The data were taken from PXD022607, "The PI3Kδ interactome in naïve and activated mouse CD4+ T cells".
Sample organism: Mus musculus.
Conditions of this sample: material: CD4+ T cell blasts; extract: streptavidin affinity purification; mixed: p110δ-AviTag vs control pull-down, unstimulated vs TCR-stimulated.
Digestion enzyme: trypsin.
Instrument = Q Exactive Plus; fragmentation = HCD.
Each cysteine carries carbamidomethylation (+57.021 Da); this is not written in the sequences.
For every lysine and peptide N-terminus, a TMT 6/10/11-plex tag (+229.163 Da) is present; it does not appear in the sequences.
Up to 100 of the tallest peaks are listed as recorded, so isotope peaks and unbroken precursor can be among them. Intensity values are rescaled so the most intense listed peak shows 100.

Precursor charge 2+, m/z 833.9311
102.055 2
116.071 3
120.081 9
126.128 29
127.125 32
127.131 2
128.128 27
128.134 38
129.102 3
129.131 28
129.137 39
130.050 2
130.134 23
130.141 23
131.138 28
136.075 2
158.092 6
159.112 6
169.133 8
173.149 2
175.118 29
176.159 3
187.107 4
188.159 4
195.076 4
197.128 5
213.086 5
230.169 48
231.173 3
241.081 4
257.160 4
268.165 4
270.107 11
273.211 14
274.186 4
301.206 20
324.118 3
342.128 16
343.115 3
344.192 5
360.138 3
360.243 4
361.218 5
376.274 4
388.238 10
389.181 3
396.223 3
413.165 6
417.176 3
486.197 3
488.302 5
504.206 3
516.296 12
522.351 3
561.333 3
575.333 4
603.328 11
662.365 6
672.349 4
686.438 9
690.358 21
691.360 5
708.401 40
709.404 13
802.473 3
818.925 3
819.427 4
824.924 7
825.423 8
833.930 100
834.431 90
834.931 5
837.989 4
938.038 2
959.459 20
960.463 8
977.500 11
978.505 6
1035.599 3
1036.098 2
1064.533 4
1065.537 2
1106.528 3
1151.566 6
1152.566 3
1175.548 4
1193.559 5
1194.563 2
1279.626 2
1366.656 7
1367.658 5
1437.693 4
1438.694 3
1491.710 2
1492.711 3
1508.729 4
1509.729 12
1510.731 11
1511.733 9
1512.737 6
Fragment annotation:
- y1 +R, 175.118
- y2 +V, 274.186
- y3 +S, 361.218
- y5 +SI, 561.333
- y6 +F, 708.401
- y9 +PGD, 977.500
- y10 +S, 1064.533
- y11 +S, 1151.566
- y12 +Q, 1279.626
- y13 +S, 1366.656
- b1 +A, 301.206
- b2 +S, 388.238
- b3 +Q, 516.296
- b4 +S, 603.328
- b5 +S, 690.358
- b8 +PGD, 959.459
- b9 +F, 1106.528
- b10 +S, 1193.559
- y1-NH3, 158.092
- y2-NH3, 257.160
- y3-NH3, 344.192
- b5-H2O, 672.349
- b10-H2O, 1175.548
- a1, 273.211
- a2, 360.243
- a3, 488.302
- a4, 575.333
- a5, 662.365
- precursor-H2O²⁺, 824.924
- precursor-NH3²⁺, 825.423
- precursor²⁺, 833.930
- internal-SV-CO, 159.112
- internal-SV, 187.107
- internal-PGD, 270.107
- internal-PGDF, 417.176
- internal-PGDFS, 504.206
- imm F, 120.081
- whole tag, 230.169
- reporter ion, 126.128
- reporter ion, 127.125
- reporter ion, 127.131
- reporter ion, 128.128
- reporter ion, 128.134
- reporter ion, 129.131
- reporter ion, 129.137
- reporter ion, 130.134
- reporter ion, 130.141
- reporter ion, 131.138
- whole tag 13C, 231.173
- b5 13C, 691.360
- y6 13C, 709.404
- precursor²⁺ 13C, 834.431
- precursor²⁺ 13C2, 834.931
- b8 13C, 960.463
- y9 13C, 978.505
- y10 13C, 1065.537
- y11 13C, 1152.566
- b10 13C, 1194.563
- y13 13C, 1367.658
Candidates: {"ASQSSPGDFSISVR": "99%"}
Mods: only the fixed ones
Calculated mass: 1665.8525 Da
Error: -2.9 ppm
Intensity explained: 83%
Bond coverage: 11 of 13
Species: Mus musculus
Observed mass: 1665.848 Da
Order taken from the database: P6-D8